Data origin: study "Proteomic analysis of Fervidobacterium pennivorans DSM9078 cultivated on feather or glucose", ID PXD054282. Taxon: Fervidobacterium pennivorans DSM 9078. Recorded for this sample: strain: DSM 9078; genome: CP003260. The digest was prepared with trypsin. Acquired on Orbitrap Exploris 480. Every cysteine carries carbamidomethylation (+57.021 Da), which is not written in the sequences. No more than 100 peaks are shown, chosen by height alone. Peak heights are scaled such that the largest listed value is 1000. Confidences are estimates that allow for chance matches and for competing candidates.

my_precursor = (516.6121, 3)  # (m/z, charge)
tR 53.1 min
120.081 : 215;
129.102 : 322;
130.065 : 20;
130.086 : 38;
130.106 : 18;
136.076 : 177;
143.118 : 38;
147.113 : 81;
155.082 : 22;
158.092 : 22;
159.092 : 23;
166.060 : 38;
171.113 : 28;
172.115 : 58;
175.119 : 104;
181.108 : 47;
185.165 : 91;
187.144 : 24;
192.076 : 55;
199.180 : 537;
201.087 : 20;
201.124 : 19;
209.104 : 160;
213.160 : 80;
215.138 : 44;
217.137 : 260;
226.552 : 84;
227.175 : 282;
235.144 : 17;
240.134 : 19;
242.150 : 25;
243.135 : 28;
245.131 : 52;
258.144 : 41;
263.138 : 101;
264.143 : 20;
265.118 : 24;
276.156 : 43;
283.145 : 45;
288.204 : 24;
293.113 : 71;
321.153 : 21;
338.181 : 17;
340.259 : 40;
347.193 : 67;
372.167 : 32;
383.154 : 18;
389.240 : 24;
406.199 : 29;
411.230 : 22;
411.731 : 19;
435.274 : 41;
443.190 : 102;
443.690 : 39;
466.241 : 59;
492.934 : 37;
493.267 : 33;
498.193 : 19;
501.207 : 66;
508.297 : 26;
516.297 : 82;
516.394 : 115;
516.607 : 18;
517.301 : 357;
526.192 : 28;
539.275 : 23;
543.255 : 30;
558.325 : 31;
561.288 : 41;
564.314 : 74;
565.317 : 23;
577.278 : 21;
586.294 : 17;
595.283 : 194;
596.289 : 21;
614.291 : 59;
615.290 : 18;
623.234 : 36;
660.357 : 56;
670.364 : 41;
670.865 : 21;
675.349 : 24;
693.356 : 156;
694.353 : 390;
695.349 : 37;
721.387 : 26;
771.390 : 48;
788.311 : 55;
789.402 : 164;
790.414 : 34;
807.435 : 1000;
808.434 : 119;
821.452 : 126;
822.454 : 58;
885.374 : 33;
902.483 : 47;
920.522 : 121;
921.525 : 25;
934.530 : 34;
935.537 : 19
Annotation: 175.12: y1 | 288.20: y2 | 435.27: y3 | 564.31: y4 | 693.36: y5 | 821.45: y6 | 411.23: y6^2 | 934.53: y7 | 670.36: y10^2 | 492.93: y11^3 | 209.10: b2 | 372.17: b3 | 501.21: b4 | 614.29: b5 | 158.09: y1-NH3 | 675.35: y5-H2O | 338.18: y5-H2O^2 | 181.11: a2 | 586.29: a5 | 406.20: int YEL | 543.26: int HYEL | 120.08: imm(F) | 136.08: imm(Y) | 411.73: y6^2 iso1 | 493.27: y11^3 iso1 | 565.32: y4 iso1 | 615.29: b5 iso1 | 670.87: y10^2 iso1 | 822.45: y6 iso1 | 935.54: y7 iso1
Potential peptides:
  AHYELIKEEFLR | 0.99
PTMs: none; Monoisotopic mass: 1546.8144 Da; Error: +0.1 ppm; Matched intensity: 22%; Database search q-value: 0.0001; Species: Fervidobacterium pennivorans
Probable second peptide in the scan: MIEVGDLEK [z=2] - 147.11: y1 | 245.13: b2 | 276.16: y2 | 389.24: y3 | 561.29: y5 | 660.36: y6 | 789.40: y7 | 902.48: y8